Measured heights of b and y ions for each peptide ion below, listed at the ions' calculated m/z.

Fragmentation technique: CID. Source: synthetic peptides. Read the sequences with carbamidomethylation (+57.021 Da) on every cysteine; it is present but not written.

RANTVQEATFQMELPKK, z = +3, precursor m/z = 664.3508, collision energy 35
745.428[999] y6
542.305[749] b5
873.486[539] y7
372.261[509] y3
799.406[470] b7
971.490[470] b9
870.443[460] b8
485.345[430] y4
486.249[400] b9²⁺
614.387[390] y5
1020.555[370] y8
753.854[330] b13²⁺
670.363[320] b6
1121.602[310] y9
689.333[260] b12²⁺
561.305[220] y9²⁺
810.396[210] b14²⁺
373.217[200] y6²⁺
922.970[200] b16²⁺
400.206[190] b7²⁺
596.823[190] y10²⁺
443.236[180] b4
1118.559[170] b10
510.781[120] y8²⁺
559.783[120] b10²⁺
623.812[100] b11²⁺
725.374[90] y12²⁺
858.922[90] b15²⁺
435.725[80] b8²⁺
1192.639[80] y10
1246.617[80] b11
437.247[70] y7²⁺
275.208[60] y2
1321.682[60] y11
335.685[50] b6²⁺
342.188[50] b3
271.656[40] b5²⁺
774.908[40] y13²⁺
825.432[40] y14²⁺
917.972[40] y16²⁺
1619.785[40] b14
222.122[30] b4²⁺
228.146[20] b2
243.176[20] y4²⁺
882.453[20] y15²⁺
1449.741[20] y12
1506.701[20] b13

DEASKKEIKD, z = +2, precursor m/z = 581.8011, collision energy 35
515.282[999] b9²⁺
524.288[500] y9²⁺
504.266[270] y4
459.766[210] y8²⁺
901.463[200] b8
788.378[120] b7
375.224[100] y3
245.077[70] b2
262.140[60] y2
847.488[50] y7
760.456[40] y6
918.525[40] y8
403.146[30] b4
632.361[30] y5
316.114[20] b3
424.248[20] y7²⁺
659.336[10] b6

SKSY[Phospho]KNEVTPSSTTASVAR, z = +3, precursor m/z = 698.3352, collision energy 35
976.506[999] y10
488.757[669] y10²⁺
559.250[599] b9²⁺
939.436[380] y17²⁺
1117.493[300] b9
539.280[260] y11²⁺
1077.553[240] y11
508.726[210] b8²⁺
1016.445[200] b8
792.421[190] y8
604.341[170] y6
879.453[150] y9
503.294[120] y5
705.389[110] y7
651.292[100] b11²⁺
432.257[70] y4
459.192[50] b7²⁺
216.134[40] b2
607.776[40] b10²⁺
745.332[40] b13²⁺
774.405[40] y15²⁺
795.856[40] b14²⁺
831.375[40] b15²⁺
895.920[40] y16²⁺
917.376[40] b7
546.196[30] b4
674.291[30] b5
959.943[30] b18²⁺
874.891[20] b16²⁺
1176.622[20] y12
246.156[10] y2
345.224[10] y3
588.815[10] y12²⁺
653.336[10] y13²⁺
788.334[10] b6

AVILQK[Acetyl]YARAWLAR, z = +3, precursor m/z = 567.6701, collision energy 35
765.949[999] y12²⁺
709.407[599] y11²⁺
652.865[400] y10²⁺
543.327[220] b9²⁺
588.835[110] y9²⁺
616.357[90] y5
284.197[80] b3
545.319[80] y4
359.240[70] y3
386.732[70] y6²⁺
503.783[60] y8²⁺
728.427[60] b12²⁺
422.251[50] y7²⁺
671.885[50] b11²⁺
397.281[40] b4
171.113[30] b2
763.946[30] b13²⁺
929.545[30] b8
246.156[20] y2
525.340[20] b5
578.846[20] b10²⁺
695.445[20] b6
858.508[20] b7
1156.684[20] b10
429.758[10] b7²⁺

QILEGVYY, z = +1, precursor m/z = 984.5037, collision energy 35
640.366[999] b6
803.430[829] b7
743.361[350] y6
484.277[140] b4
630.277[110] y5
541.298[70] b5
345.145[50] y2
355.234[30] b3
501.234[20] y4

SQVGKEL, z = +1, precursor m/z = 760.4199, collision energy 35
629.325[999] b6
545.329[380] y5
500.283[240] b5
446.261[220] y4
315.166[180] b3
372.188[120] b4
389.239[100] y3
216.098[50] b2